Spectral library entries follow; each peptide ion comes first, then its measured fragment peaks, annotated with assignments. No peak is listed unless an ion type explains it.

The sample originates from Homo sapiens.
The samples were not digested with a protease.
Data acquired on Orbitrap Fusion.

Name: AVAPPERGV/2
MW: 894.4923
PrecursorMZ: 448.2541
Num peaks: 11
118.086 2 y1
143.117 20 a2
171.112 22 b2
242.150 7 b3
331.207 2 y3
540.277 2 y5-NH3
557.304 36 y5
637.331 3 y6-NH3
654.357 100 y6
725.394 59 y7
895.501 15 precursor
Conf.: 0.98